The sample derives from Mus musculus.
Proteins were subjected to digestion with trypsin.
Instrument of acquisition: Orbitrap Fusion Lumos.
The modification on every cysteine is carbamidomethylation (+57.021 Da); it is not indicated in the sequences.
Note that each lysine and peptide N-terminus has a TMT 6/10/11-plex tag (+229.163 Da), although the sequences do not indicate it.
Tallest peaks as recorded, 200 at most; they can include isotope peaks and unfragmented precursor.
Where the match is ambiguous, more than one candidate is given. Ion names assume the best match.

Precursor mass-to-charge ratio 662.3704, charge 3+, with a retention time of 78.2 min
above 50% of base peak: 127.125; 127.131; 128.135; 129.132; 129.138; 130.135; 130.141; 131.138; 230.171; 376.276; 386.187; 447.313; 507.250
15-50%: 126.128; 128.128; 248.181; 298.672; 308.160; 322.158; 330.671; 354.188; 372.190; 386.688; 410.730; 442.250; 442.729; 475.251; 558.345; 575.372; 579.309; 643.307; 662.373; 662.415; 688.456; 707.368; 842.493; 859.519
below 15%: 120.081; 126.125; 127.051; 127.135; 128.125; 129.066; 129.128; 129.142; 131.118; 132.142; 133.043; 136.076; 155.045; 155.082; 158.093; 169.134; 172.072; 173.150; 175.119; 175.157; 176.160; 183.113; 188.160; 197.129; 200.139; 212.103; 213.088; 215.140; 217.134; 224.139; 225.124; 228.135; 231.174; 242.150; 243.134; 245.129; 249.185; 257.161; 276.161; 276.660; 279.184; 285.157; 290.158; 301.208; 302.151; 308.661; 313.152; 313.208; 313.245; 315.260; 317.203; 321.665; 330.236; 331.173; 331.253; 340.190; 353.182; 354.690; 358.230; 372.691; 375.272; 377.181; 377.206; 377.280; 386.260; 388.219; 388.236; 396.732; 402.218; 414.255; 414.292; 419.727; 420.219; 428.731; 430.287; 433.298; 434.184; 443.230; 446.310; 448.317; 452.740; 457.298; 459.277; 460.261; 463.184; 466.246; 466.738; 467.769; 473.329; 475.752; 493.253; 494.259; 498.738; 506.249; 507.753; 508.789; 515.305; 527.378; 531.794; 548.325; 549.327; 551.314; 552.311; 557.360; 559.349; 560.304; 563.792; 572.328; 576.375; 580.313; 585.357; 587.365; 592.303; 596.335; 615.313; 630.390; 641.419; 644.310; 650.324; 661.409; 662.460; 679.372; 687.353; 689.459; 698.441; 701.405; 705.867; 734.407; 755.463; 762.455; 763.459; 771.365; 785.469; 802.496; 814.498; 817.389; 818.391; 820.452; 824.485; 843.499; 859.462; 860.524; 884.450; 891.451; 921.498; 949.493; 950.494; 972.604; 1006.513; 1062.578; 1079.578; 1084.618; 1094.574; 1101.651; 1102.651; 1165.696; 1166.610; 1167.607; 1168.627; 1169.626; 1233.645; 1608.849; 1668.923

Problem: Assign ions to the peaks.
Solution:
- 376.276: y1
- 447.313: y2
- 575.372: y3
- 688.456: y4
- 802.496: y5
- 859.519: y6
- 972.604: y7
- 1101.651: y8
- 377.206: b1
- 506.249: b2
- 643.307: b3
- 322.158: b3++
- 771.365: b4
- 386.187: b4++
- 884.450: b5
- 442.729: b5++
- 507.250: b6++
- 563.792: b7++
- 592.303: b8++
- 705.867: b10++
- 430.287: y2-NH3
- 557.360: y3-H2O
- 558.345: y3-NH3
- 785.469: y5-NH3
- 842.493: y6-NH3
- 1084.618: y8-NH3
- 442.250: b2-CH4SO
- 579.309: b3-CH4SO
- 313.152: b3-H2O++
- 707.368: b4-CH4SO
- 377.181: b4-H2O++
- 820.452: b5-CH4SO
- 949.493: b6-CH4SO
- 498.738: b6-NH3++
- 1062.578: b7-CH4SO
- 1233.645: b9-CH4SO
- 615.313: a3
- 662.373: precursor+++
- 172.072: internal GN
- 200.139: internal NL-CO
- 215.140: internal LE-CO
- 225.124: internal LE-H2O
- 228.135: internal NL
- 242.150: internal QL
- 243.134: internal LE
- 285.157: internal LGN
- 230.171: whole tag
- 126.125: tag reporter
- 126.128: tag reporter
- 127.125: tag reporter
- 127.131: tag reporter
- 127.135: tag reporter
- 128.125: tag reporter
- 128.128: tag reporter
- 128.135: tag reporter
- 129.128: tag reporter
- 129.132: tag reporter
- 129.138: tag reporter
- 129.142: tag reporter
- 130.135: tag reporter
- 130.141: tag reporter
- 131.138: tag reporter
- 132.142: tag reporter iso1
- 231.174: whole tag iso1
- 377.280: y1 iso1
- 386.688: b4++ iso1
- 443.230: b5++ iso1
- 448.317: y2 iso1
- 507.753: b6++ iso1
- 559.349: y3-NH3 iso1
- 576.375: y3 iso1
- 580.313: b3-CH4SO iso1
- 644.310: b3 iso1
- 689.459: y4 iso1
- 843.499: y6-NH3 iso1
- 860.524: y6 iso1
- 950.494: b6-CH4SO iso1
- 1102.651: y8 iso1

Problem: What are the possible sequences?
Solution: M(+15.99)EHQLELGNLQAK (99%)

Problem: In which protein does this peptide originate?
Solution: CAP-Gly domain-containing linker protein 2 (Clip2, Q9Z0H8), residues 659 to 671; the same sequence is also encoded elsewhere (other genes: 1).

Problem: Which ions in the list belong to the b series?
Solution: b1, b2, b3, b4, b5, b6, b7, b8 and b10.

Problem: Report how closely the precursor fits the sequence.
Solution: The calculated m/z equals 662.3679; accordingly, the error equals +3.8 ppm.

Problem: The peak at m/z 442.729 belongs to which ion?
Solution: m/z 442.729: b5++, the first 5 residues (MEHQL), charge 2+.